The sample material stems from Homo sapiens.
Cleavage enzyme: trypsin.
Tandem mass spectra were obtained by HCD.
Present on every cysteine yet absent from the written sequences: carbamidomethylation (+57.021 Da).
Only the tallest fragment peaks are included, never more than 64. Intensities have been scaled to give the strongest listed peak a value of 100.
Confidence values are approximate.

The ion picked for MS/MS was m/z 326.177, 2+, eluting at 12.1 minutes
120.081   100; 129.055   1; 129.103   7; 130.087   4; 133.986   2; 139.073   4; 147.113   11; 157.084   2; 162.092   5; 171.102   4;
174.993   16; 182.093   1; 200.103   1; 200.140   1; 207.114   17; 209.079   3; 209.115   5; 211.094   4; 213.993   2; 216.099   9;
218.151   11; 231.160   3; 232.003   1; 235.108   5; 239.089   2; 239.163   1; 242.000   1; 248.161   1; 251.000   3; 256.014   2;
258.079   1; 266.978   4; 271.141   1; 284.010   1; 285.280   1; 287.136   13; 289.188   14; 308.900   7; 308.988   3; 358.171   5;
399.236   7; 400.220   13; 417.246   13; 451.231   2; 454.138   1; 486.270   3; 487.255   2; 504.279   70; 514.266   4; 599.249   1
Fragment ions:
| m/z | ion |
|---|---|
| 147.11 | y1 +K |
| 218.15 | y2 +A |
| 289.19 | y3 +A |
| 417.25 | y4 +Q |
| 504.28 | y5 +S |
| 235.11 | b2 +FS |
| 129.10 | y1-18 |
| 130.09 | y1-17 |
| 200.14 | y2-18 |
| 399.24 | y4-18 |
| 400.22 | y4-17 |
| 486.27 | y5-18 |
| 487.26 | y5-17 |
| 207.11 | a2 |
| 200.10 | internal QA |
| 216.10 | internal SQ |
| 271.14 | internal QAA |
| 287.14 | internal SQA |
| 358.17 | internal SQAA |
| 120.08 | immonium F |
What it could be:
1. FSQAAK: confident, 99%
Theoretical neutral mass: 650.3388 Da
Explained intensity: 77%
Cleavages seen: 5 of 5
Stretches of unproven order: none